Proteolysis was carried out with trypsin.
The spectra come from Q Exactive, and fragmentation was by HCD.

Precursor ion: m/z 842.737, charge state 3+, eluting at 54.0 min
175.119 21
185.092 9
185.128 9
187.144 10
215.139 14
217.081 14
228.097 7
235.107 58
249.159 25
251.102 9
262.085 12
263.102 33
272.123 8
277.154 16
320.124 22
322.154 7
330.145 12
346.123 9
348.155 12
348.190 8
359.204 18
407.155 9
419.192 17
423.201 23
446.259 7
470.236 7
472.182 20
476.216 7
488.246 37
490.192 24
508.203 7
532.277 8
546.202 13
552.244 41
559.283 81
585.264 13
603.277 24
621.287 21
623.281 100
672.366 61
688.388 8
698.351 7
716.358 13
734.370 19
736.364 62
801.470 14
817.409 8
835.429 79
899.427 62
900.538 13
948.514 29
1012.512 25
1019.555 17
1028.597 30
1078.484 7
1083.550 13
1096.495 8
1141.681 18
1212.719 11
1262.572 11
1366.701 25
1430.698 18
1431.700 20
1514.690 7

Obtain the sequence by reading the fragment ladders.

Converting the precursor at m/z 842.737 (3+) to neutral mass gives 2525.189 Da.

y-ion ladder, read starting at the C-terminus, from H2O plus a proton (19.018):
y1 175.119: +156.101 = R
y2 322.154: +147.035 = M(+15.99)
y3 423.201: +101.047 = T
y4 552.244: +129.043 = E
y5 623.281: +71.037 = A
y6 736.364: +113.083 = L/I
y7 899.427: +163.063 = Y
y8 1012.512: +113.085 = L/I
y9 1083.550: +71.038 = A
y? 1430.698: +347.148 = a stretch that the mass alone does not identify
Difference between MH+ and the last y ion: 1095.50 = a stretch that the mass alone does not identify

b series | from N-terminus | start H+ (1.007):
b2 263.102: +262.095 = a gap that may be D + F, or M + M (this step gives no order)
b3 320.124: +57.022 = G
b4 407.155: +87.031 = S
b5 508.203: +101.048 = T
b6 621.287: +113.084 = L/I
b7 734.370: +113.083 = L/I
b? 1096.495: +362.125 = a stretch that the mass alone does not identify
b? 1514.690: +418.195 = a stretch that the mass alone does not identify

Sequence with mass gaps: [262.095 Da]GSTLL[362.125 Da][347.148 Da]ALYLAETM(+15.99)R. Read L as L or I.

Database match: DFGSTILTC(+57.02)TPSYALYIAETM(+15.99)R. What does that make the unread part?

262.095: DF, 262.095 by calculation
362.125: TC(+57.02)T, 362.126 by calculation
347.148: PSY, 347.148 by calculation
The whole peptide comes to 2525.182 Da, against 2525.189 measured.

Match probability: 99%
Matched peaks: 175.119 = y1 | 185.092 = internal-PS | 185.128 = internal-AL | 187.144 = internal-TI-28 | 215.139 = internal-TI | 235.107 = a2 | 249.159 = internal-LY-28 | 251.102 = internal-SY | 262.085 = internal-TC(+57.02) | 263.102 = b2 | 277.154 = internal-LY | 320.124 = b3 | 322.154 = y2 | 330.145 = internal-PSY-18 | 348.155 = internal-PSY | 348.190 = internal-YAL | 359.204 = y3-64 | 407.155 = b4 | 419.192 = internal-PSYA | 423.201 = y3 | 476.216 = internal-LTC(+57.02)T | 488.246 = y4-64 | 490.192 = b5-18 | 508.203 = b5 | 532.277 = internal-PSYAL | 552.244 = y4 | 559.283 = y5-64 | 603.277 = b6-18 | 621.287 = b6 | 623.281 = y5 | 672.366 = y6-64 | 716.358 = b7-18 | 734.370 = b7 | 736.364 = y6 | 817.409 = b8-18 | 835.429 = y7-64 | 899.427 = y7 | 948.514 = y8-64 | 1012.512 = y8 | 1019.555 = y9-64 | 1078.484 = b10-18 | 1083.550 = y9 | 1096.495 = b10 | 1262.572 = b12-18 | 1366.701 = y12-64 | 1430.698 = y12 | 1431.700 = y12 M+1 | 1514.690 = b14